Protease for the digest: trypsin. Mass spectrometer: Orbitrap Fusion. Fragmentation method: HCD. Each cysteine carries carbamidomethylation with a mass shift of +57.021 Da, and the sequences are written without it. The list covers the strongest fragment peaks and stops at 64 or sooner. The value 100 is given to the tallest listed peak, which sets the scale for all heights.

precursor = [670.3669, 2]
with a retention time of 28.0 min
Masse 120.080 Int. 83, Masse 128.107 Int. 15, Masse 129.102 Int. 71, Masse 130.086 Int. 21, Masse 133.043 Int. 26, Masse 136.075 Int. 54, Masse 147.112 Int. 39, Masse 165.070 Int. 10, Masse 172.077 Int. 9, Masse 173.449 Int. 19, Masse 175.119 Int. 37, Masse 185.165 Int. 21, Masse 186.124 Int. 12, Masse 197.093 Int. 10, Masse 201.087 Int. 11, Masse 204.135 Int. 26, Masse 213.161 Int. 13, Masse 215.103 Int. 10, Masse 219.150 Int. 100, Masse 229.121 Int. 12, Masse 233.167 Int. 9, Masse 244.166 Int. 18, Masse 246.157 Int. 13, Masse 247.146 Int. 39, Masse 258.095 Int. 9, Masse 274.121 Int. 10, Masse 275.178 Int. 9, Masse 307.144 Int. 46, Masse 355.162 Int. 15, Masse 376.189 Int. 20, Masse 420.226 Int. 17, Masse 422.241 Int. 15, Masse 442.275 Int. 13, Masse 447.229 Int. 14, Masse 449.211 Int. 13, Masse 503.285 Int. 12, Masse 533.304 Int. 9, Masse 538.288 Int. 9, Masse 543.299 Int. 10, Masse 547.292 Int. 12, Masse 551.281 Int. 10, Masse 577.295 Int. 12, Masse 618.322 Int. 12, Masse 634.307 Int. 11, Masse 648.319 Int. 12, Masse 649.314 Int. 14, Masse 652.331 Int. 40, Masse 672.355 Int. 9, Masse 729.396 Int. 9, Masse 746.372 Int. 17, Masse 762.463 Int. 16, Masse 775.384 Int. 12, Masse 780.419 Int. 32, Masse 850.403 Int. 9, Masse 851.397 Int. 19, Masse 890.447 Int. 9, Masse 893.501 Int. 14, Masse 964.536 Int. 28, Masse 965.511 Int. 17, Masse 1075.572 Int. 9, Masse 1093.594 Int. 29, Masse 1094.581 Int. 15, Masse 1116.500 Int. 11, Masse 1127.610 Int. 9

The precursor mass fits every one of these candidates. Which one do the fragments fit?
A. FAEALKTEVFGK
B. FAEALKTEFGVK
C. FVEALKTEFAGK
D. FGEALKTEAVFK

Best fit: C
Compare the matched b and y ions: 3 for A, 2 for B, 13 for C and 1 for D.

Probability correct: 99%
Matched peaks: 120.080 -> immonium F; 129.102 -> y1-18; 130.086 -> y1-17; 147.112 -> y1; 186.124 -> y2-18; 201.087 -> int EA; 204.135 -> y2; 219.150 -> a2; 229.121 -> int VE; 247.146 -> b2; 376.189 -> b3; 422.241 -> y4; 447.229 -> b4; 538.288 -> y10-18^2; 547.292 -> y10^2; 551.281 -> y5; 634.307 -> y6-18; 652.331 -> y6; 780.419 -> y7; 893.501 -> y8; 964.536 -> y9; 1075.572 -> y10-18; 1093.594 -> y10